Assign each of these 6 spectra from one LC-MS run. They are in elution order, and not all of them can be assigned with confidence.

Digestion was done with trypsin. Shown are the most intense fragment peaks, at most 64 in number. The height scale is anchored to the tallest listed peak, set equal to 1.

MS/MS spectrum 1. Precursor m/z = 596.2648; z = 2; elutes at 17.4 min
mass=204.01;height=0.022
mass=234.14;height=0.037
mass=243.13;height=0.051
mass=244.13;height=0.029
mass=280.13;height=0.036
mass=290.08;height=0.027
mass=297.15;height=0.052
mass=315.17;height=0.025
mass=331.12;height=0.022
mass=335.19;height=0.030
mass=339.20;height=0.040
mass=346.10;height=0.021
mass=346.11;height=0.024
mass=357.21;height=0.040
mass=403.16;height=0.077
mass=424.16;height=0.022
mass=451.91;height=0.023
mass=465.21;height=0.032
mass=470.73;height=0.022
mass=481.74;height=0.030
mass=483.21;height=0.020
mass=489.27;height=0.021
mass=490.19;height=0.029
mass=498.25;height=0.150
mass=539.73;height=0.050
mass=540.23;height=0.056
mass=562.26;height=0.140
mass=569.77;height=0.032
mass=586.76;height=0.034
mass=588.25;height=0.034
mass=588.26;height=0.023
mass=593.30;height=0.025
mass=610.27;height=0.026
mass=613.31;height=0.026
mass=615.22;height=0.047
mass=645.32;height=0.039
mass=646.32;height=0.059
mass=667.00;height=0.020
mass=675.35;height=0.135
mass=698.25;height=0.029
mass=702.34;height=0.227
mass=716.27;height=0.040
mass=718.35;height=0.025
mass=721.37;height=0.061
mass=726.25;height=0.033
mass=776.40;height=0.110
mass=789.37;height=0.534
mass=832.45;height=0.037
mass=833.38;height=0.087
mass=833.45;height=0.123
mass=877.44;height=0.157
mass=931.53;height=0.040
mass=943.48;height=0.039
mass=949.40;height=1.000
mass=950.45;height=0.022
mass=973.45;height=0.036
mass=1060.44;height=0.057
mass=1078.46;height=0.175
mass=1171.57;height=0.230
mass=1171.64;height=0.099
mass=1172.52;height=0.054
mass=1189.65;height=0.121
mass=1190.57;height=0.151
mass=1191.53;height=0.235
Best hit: LEC(cam)SGFYTSK (99%)
Modifications: carbamidomethylation on C3 | Precursor error: -10.7 ppm | Order not fixed by the main ion series: S9-K10
Assignments: y2 = 234.14; y3 = 335.19; y4 = 498.25; y5 = 645.32; y6 = 702.34; y7 = 789.37; y8 = 949.40; y9 = 1078.46; y9++ = 539.73; b2 = 243.13; b3 = 403.16; b4 = 490.19; y9-H2O = 1060.44; parent = 1191.53; internal EC(cam) = 290.08; y9++ iso1 = 540.23

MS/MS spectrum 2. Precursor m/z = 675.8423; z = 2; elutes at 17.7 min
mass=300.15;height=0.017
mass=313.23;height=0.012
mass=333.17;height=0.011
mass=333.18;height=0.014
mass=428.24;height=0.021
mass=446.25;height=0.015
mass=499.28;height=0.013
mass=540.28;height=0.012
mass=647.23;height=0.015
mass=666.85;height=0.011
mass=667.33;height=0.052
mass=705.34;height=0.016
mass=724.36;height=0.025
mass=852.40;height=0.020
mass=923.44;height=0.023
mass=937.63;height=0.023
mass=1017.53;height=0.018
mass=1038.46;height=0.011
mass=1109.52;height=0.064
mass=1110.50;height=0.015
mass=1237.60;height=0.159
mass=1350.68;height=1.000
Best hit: LKADAE(cam)GYLGEK (75%); or other (25%)
Assignments: y3 = 333.18; y4 = 446.25; y7 = 852.40; y8 = 923.44; y9 = 1038.46; y10 = 1109.52; y11 = 1237.60; b3 = 313.23; b4 = 428.24; b5 = 499.28; b7-H2O = 724.36; parent-H2O++ = 666.85; parent-NH3++ = 667.33; parent = 1350.68; internal LGE = 300.15

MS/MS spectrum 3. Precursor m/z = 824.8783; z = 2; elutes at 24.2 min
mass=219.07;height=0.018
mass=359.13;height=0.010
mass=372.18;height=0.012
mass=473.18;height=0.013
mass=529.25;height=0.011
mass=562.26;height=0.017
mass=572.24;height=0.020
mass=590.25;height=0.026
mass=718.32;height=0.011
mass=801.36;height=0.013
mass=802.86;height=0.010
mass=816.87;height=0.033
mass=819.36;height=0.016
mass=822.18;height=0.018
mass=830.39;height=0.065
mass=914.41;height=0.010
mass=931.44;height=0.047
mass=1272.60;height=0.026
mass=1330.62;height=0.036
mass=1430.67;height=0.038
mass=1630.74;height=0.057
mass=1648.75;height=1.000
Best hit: SMTGGGVQTPGFMGHGK (90%)
Modifications: none | Precursor error: -4.7 ppm | Order not fixed by the main ion series: S1-M2, T3-G4, G5-V7, P10-F12, M13-K17
Assignments: y5 = 529.25; y8 = 830.39; y9 = 931.44; y13 = 1272.60; y15 = 1430.67; b7 = 590.25; b8 = 718.32; b9 = 819.36; y9-NH3 = 914.41; b4-H2O = 359.13; b6-H2O = 473.18; b7-H2O = 572.24; b9-H2O = 801.36; a7 = 562.26; parent = 1648.75

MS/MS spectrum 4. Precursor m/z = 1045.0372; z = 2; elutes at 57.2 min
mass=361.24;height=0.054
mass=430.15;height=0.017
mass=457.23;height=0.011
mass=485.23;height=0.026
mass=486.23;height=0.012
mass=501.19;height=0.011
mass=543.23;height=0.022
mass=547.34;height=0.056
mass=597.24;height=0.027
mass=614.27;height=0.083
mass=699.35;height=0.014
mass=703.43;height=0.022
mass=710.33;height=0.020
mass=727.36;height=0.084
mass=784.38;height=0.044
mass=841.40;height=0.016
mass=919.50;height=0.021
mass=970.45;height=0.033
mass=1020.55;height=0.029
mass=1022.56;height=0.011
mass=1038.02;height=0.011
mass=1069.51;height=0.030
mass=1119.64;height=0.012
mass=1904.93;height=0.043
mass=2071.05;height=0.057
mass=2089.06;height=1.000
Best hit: unidentified

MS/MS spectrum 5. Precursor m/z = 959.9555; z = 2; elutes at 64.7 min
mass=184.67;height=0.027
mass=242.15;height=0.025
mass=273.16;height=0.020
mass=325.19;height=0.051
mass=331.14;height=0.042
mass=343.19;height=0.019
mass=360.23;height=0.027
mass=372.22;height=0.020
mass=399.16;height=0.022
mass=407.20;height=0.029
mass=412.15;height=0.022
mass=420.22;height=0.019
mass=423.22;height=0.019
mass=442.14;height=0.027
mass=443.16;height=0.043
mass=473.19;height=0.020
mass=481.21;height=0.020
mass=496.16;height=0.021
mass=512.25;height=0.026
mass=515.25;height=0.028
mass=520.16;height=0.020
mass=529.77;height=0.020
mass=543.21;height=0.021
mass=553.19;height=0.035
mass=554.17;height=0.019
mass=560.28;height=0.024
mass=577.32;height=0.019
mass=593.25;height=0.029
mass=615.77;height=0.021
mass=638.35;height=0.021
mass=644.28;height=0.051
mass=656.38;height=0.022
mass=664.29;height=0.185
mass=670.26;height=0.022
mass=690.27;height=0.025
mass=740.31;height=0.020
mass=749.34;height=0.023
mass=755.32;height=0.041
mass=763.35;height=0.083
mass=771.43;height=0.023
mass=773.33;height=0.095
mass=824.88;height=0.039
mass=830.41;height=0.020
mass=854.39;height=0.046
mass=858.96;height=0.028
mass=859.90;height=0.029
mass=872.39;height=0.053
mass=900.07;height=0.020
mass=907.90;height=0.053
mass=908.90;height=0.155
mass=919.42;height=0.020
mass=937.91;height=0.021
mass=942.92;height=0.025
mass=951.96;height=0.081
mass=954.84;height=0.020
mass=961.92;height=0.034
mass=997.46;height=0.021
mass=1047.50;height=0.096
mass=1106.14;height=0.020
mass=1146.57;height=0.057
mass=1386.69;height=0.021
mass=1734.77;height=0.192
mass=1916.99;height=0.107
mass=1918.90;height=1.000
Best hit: AISAGDEEVGNLVADAMEK (90%)
Modifications: none | Precursor error: -1.3 ppm | Order not fixed by the main ion series: A1-I2, S3-A4, G5-D6, G10-L12, D15-A16, M17-K19
Assignments: y3 = 407.20; y5 = 593.25; y6 = 664.29; y7 = 763.35; y10 = 1047.50; y11 = 1146.57; y17 = 1734.77; b4 = 343.19; b6 = 515.25; b7 = 644.28; b8 = 773.33; b9 = 872.39; b4-H2O = 325.19; b8-H2O = 755.32; b9-H2O = 854.39; parent = 1918.90

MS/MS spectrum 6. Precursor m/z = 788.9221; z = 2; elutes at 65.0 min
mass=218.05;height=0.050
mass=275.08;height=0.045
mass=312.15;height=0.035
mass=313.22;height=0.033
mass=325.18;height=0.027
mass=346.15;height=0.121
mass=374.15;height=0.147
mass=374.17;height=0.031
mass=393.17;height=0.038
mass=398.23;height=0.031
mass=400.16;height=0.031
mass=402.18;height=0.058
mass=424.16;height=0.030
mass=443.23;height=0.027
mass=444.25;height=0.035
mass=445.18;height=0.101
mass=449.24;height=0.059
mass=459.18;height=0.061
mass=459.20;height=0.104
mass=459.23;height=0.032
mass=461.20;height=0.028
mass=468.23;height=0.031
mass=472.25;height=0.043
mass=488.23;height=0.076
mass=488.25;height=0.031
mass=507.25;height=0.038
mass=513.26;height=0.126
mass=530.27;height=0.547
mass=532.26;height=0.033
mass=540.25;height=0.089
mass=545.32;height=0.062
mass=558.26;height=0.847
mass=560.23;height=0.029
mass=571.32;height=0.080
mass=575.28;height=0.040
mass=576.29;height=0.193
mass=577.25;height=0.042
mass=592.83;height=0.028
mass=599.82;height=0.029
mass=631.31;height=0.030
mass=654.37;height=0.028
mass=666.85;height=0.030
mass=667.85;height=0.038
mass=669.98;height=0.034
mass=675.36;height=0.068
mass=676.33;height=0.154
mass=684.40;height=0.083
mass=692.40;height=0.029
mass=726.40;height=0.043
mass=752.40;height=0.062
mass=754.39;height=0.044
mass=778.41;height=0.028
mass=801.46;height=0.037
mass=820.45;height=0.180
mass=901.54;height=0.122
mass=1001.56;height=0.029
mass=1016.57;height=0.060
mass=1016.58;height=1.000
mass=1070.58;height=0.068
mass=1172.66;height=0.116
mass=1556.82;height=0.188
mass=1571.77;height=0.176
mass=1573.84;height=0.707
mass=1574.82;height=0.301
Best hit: ALGC(cam)GVPVGAFVLGEK picked at isotope +3 (90%)
Modifications: carbamidomethylation on C4 | Order not fixed by the main ion series: A1-G3, P7-V8, G9-A10, V12-K16
Assignments: y5 = 545.32; y6 = 692.40; y8 = 820.45; y10 = 1016.58; y12 = 1172.66; y13++ = 666.85; b4 = 402.18; b5 = 459.20; b6 = 558.26; b8 = 754.39; y6-NH3 = 675.36; b6-H2O = 540.25; a6 = 530.27; a8 = 726.40; parent-H2O++ = 778.41; parent = 1573.84; internal GC(cam)GV = 374.15; internal PVGAFV = 571.32